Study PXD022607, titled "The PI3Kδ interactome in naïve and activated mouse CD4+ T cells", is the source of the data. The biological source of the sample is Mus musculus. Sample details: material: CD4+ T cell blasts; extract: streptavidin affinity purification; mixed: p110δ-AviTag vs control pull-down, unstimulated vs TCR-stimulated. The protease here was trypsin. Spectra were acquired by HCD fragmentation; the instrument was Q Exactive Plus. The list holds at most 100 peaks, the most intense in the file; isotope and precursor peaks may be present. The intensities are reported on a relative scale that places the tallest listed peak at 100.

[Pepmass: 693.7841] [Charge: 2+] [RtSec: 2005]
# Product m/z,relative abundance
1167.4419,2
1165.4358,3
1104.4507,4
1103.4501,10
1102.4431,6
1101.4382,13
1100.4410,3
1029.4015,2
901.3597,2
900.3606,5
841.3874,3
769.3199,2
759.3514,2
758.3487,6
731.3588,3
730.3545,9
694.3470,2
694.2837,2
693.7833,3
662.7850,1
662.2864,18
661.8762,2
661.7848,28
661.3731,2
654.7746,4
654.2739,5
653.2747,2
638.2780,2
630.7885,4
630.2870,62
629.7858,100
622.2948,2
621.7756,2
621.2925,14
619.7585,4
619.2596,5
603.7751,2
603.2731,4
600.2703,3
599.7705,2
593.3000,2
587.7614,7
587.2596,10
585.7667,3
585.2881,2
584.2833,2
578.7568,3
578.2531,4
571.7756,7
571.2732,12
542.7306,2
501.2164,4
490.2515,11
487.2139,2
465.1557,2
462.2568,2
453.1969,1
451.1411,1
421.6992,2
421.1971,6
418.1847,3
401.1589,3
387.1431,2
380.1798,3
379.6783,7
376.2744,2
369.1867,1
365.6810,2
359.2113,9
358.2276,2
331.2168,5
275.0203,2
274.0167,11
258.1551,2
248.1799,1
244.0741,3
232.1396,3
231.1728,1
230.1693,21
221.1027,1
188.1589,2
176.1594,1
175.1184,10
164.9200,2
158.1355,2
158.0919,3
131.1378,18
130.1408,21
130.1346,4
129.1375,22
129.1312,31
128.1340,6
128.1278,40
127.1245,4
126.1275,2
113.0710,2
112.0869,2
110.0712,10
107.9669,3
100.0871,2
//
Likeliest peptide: (+229.16)-EMMHM(+15.99)C(+57.02)M(+15.99)R
Probability correct: 99%
PTMs: a TMT 6/10/11-plex tag on the N-terminus, oxidation on M5, carbamidomethylation on C6 and oxidation on M7
Formula: C50[13C]4H92N15[15N]O16S5
Monoisotopic mass: 1385.5585 Da
Mass error: -3.5 ppm
Explained intensity: 47%
Bond coverage: 6 of 7
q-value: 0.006
Observed mass: 1385.554 Da
Ion assignments:
110.0712	imm(H)
112.0869	imm(R-NH3)
126.1275	reporter ion
127.1245	reporter ion
128.1278	reporter ion
128.1340	reporter ion
129.1312	reporter ion
129.1375	reporter ion
130.1346	reporter ion
130.1408	reporter ion
131.1378	reporter ion
158.0919	y1-NH3
175.1184	y1
230.1693	cleaved tag
231.1728	cleaved tag isotope
258.1551	y2-CH4SO
331.2168	a1
359.2113	b1
379.6783	b4^2
380.1798	b4^2 isotope
418.1847	y3-CH4SO
453.1969	b5^2
462.2568	a2
465.1557	y3-NH3
490.2515	b2
593.3000	a3
621.2925	b3
622.2948	b3 isotope
661.7848	p-CH4SO^2
662.2864	p-CH4SO^2 isotope
662.7850	p-CH4SO^2 2nd isotope
693.7833	p^2
694.2837	p^2 isotope
730.3545	a4
731.3588	a4 isotope
758.3487	b4
759.3514	b4 isotope
841.3874	b5-CH4SO